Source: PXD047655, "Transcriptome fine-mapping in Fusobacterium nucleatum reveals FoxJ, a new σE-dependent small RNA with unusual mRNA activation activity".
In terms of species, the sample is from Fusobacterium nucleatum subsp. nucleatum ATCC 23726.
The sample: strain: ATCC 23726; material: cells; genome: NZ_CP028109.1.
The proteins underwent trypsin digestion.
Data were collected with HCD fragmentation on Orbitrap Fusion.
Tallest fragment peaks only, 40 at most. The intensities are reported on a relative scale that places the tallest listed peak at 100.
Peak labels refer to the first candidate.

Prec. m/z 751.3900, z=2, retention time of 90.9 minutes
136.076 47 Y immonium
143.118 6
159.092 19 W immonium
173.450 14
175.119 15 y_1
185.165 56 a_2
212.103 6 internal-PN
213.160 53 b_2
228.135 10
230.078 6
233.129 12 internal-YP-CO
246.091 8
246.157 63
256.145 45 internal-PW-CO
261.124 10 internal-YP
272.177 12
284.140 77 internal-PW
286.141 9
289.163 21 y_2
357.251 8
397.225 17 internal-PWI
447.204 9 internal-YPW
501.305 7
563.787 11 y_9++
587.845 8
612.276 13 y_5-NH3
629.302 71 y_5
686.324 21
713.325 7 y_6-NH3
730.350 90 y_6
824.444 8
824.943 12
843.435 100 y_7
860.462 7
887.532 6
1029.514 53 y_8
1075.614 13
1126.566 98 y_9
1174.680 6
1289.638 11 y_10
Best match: IVYPWITPNENR
Probability correct: 90%
Mods: none | Bond coverage: 8 of 11 | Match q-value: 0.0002 | Protein's organism: Fusobacterium nucleatum | Neutral mass: 1500.765 Da